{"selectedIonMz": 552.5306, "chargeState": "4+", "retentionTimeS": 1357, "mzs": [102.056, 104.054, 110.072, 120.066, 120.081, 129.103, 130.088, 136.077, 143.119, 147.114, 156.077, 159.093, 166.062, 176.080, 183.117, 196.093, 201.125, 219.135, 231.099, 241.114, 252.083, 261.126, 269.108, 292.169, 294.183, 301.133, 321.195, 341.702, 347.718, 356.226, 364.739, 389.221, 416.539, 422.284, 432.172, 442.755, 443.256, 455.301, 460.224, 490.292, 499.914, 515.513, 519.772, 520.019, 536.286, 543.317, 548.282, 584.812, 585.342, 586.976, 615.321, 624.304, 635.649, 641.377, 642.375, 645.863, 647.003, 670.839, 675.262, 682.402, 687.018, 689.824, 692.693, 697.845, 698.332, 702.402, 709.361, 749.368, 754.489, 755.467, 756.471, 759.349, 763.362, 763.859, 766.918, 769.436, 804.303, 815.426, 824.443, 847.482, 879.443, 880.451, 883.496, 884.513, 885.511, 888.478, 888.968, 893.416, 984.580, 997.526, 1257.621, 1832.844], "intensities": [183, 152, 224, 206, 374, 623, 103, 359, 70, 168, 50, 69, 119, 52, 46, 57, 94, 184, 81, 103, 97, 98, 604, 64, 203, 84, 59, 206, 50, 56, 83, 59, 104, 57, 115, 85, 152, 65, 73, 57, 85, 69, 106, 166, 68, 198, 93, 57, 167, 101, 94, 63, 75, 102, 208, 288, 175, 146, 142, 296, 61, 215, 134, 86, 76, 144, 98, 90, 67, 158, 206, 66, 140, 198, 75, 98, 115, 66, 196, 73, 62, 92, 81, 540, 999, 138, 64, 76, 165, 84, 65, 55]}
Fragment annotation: 102.056 E immonium, 104.054 M immonium, 110.072 H immonium, 120.081 F immonium, 129.103 y1-H2O, 130.088 y1-NH3, 136.077 Y immonium, 147.114 y1, 241.114 a2, 269.108 b2, 294.183 y2, 341.702 y5++, 389.221 int PYK, 422.284 y3, 432.172 b3, 460.224 b11+++, 519.772 y16++++, 520.019 y16++++ 13C, 536.286 int FPYK, 548.282 precursor-NH3++++, 585.342 y4, 645.863 y10++, 647.003 y15+++, 675.262 b5, 682.402 y5, 689.824 b11++, 692.693 y16+++, 702.402 y11++, 763.362 b12++, 763.859 b12++ 13C, 766.918 y12++, 804.303 b6, 815.426 y13-H2O++, 824.443 y13++, 888.478 y14++, 893.416 b14++
Putative peptide: MHYQDELHRPAFPYKFK (almost certain, 99%)
PTMs: none; Elemental formula: C104H147N27O25S; Calculated mass: 2206.0782 Da; Precursor mass error: +6.8 ppm; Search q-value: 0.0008; Precursor neutral mass: 2206.093 Da; Cleavage: one end was not made by the enzyme; Order not fixed by the main ion series: H8-A11

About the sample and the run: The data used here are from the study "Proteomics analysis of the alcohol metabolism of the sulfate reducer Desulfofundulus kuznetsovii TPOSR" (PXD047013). Source species: Desulfofundulus sp. TPOSR. Sample conditions: strain: TPOSR (DSM 110707); genome: GCF_011393055.1; material: cells; treatment: methanol (20 mM) as electron donor; time: mid-exponential phase. The digest was prepared with trypsin. Instrument: Orbitrap Exploris 480, HCD.